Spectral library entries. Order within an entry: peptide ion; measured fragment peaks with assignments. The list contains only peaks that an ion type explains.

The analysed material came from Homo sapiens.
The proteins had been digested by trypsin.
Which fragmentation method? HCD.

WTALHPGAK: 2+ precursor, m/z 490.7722
1. MZ=110.072 rel=14 ann=H immonium
2. MZ=129.103 rel=11 ann=y(1)-H2O
3. MZ=130.087 rel=7 ann=y(1)-NH3
4. MZ=147.114 rel=7 ann=y(1)
5. MZ=155.083 rel=6 ann=internal PG
6. MZ=159.093 rel=51 ann=W immonium
7. MZ=200.141 rel=3 ann=y(2)-H2O
8. MZ=218.152 rel=5 ann=y(2)
9. MZ=226.120 rel=13 ann=internal PGA
10. MZ=235.121 rel=7 ann=internal HP
11. MZ=251.152 rel=2 ann=internal LH
12. MZ=260.141 rel=7 ann=a(2)
13. MZ=270.126 rel=8 ann=b(2)-H2O
14. MZ=275.173 rel=10 ann=y(3)
15. MZ=288.136 rel=6 ann=b(2)
16. MZ=322.190 rel=13 ann=internal ALH
17. MZ=341.163 rel=10 ann=b(3)-H2O
18. MZ=354.216 rel=12 ann=y(4)-H2O
19. MZ=363.182 rel=3 ann=internal HPGA
20. MZ=372.227 rel=100 ann=y(4)
21. MZ=423.238 rel=9 ann=internal TALH
22. MZ=482.260 rel=9 ann=parent-NH3²⁺
23. MZ=509.287 rel=12 ann=y(5)
24. MZ=622.371 rel=10 ann=y(6)
25. MZ=693.409 rel=41 ann=y(7)
26. MZ=794.458 rel=22 ann=y(8)
Posterior probability: 99%

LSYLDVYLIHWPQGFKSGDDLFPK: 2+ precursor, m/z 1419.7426
1. MZ=110.072 rel=19 ann=H immonium
2. MZ=120.082 rel=15 ann=F immonium
3. MZ=129.103 rel=30 ann=y(1)-H2O
4. MZ=130.087 rel=11 ann=y(1)-NH3
5. MZ=136.077 rel=100 ann=Y immonium
6. MZ=147.114 rel=14 ann=y(1)
7. MZ=201.125 rel=11 ann=b(2)
8. MZ=223.109 rel=27 ann=internal SY-CO
9. MZ=226.121 rel=10 ann=internal PQ
10. MZ=226.157 rel=18 ann=y(2)-H2O
11. MZ=229.119 rel=8 ann=internal LD
12. MZ=244.167 rel=62 ann=y(2)
13. MZ=249.162 rel=22 ann=internal YL-CO
14. MZ=251.104 rel=16 ann=internal SY
15. MZ=263.141 rel=11 ann=internal VY
16. MZ=277.157 rel=18 ann=internal YL
17. MZ=283.141 rel=8 ann=internal PQG
18. MZ=296.153 rel=8 ann=internal HW-CO
19. MZ=324.147 rel=13 ann=internal HW
20. MZ=346.179 rel=39 ann=b(3)-H2O
21. MZ=364.188 rel=18 ann=b(3)
22. MZ=364.236 rel=8 ann=internal LIH
23. MZ=376.228 rel=8 ann=internal VYL
24. MZ=378.168 rel=15 ann=internal DVY
25. MZ=391.237 rel=17 ann=y(3)
26. MZ=392.186 rel=25 ann=internal YLD
27. MZ=437.231 rel=8 ann=internal IHW
28. MZ=479.216 rel=16 ann=internal SYLD
29. MZ=491.254 rel=17 ann=internal YLDV
30. MZ=504.323 rel=23 ann=y(4)
31. MZ=558.312 rel=9 ann=internal PQGFK
32. MZ=574.290 rel=12 ann=b(5)-H2O
33. MZ=592.299 rel=16 ann=b(5)
34. MZ=619.350 rel=21 ann=y(5)
35. MZ=673.356 rel=13 ann=b(6)-H2O
36. MZ=691.368 rel=14 ann=b(6)
37. MZ=836.425 rel=28 ann=b(7)-H2O
38. MZ=854.438 rel=21 ann=b(7)
39. MZ=878.433 rel=14 ann=y(8)
40. MZ=949.504 rel=14 ann=b(8)-H2O
41. MZ=1080.611 rel=8 ann=b(9)
42. MZ=1217.664 rel=24 ann=b(10)
43. MZ=1403.751 rel=22 ann=b(11)
44. MZ=1435.733 rel=53 ann=y(13)
45. MZ=1621.819 rel=18 ann=y(14)
46. MZ=1758.880 rel=21 ann=y(15)
Posterior probability: 99%

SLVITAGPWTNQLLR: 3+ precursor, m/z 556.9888
1. MZ=127.088 rel=5 ann=internal GP-CO
2. MZ=155.083 rel=5 ann=internal GP
3. MZ=159.093 rel=16 ann=W immonium
4. MZ=173.129 rel=100 ann=a(2)
5. MZ=175.120 rel=25 ann=y(1)
6. MZ=185.166 rel=24 ann=internal LV-CO
7. MZ=197.130 rel=8 ann=internal IT-H2O
8. MZ=201.125 rel=67 ann=b(2)
9. MZ=213.160 rel=6 ann=internal LV
10. MZ=215.140 rel=5 ann=internal IT
11. MZ=230.116 rel=4 ann=internal TAG
12. MZ=256.145 rel=15 ann=internal PW-CO
13. MZ=284.140 rel=7 ann=internal PW
14. MZ=288.204 rel=17 ann=y(2)
15. MZ=300.193 rel=37 ann=b(3)
16. MZ=341.162 rel=6 ann=internal GPW
17. MZ=401.289 rel=19 ann=y(3)
18. MZ=505.286 rel=8 ann=y(8)-H2O²⁺
19. MZ=514.294 rel=15 ann=y(8)²⁺
20. MZ=529.349 rel=21 ann=y(4)
21. MZ=534.293 rel=4 ann=y(9)-NH3²⁺
22. MZ=542.799 rel=4 ann=y(9)²⁺
23. MZ=643.393 rel=65 ann=y(5)
24. MZ=727.419 rel=14 ann=y(6)-NH3
25. MZ=744.439 rel=87 ann=y(6)
26. MZ=913.493 rel=5 ann=y(7)-NH3
27. MZ=930.520 rel=34 ann=y(7)
28. MZ=1027.575 rel=38 ann=y(8)
29. MZ=1084.594 rel=43 ann=y(9)
30. MZ=1155.635 rel=25 ann=y(10)
31. MZ=1256.683 rel=22 ann=y(11)
Posterior probability: 99%